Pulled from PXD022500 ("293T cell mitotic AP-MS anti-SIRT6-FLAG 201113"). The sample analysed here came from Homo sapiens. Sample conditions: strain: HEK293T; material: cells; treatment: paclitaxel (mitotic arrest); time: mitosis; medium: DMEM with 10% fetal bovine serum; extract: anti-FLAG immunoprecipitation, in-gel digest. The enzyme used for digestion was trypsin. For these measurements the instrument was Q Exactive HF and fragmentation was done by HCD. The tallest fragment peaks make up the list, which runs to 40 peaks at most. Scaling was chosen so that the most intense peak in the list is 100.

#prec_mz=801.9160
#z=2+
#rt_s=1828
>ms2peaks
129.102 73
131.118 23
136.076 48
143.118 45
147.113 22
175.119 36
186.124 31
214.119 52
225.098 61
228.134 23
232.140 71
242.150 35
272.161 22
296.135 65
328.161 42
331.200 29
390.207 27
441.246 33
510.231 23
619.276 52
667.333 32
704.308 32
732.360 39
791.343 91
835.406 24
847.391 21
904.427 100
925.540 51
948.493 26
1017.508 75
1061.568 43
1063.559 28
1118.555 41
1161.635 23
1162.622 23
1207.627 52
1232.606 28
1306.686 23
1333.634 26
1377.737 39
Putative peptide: LGVTNTIISH(+57.02)YDGR, fairly high, 90%
Molecular formula: C69H111N21O23 | Monoisotopic mass: 1601.8162 Da | Precursor mass error: +0.8 ppm | Intensity explained: 40% | Bond coverage: 10 of 13 | Protein: 28S rRNA (cytosine(4447)-C(5))-methyltransferase (NOP2, P46087) | Protein's organism: Homo sapiens | Observed mass: 1601.817 Da | Stretches of unproven order: L1-V3, Y11-D12
Fragment assignments: 175.12 y1 +R | 232.14 y2 +G | 510.23 y4 +YD | 704.31 y5 +H(+57.02) | 791.34 y6 +S | 904.43 y7 +I | 1017.51 y8 +I | 1118.56 y9 +T | 1232.61 y10 +N | 1333.63 y11 +T | 667.33 y11^2 | 143.12 a2 | 136.08 Imm-Y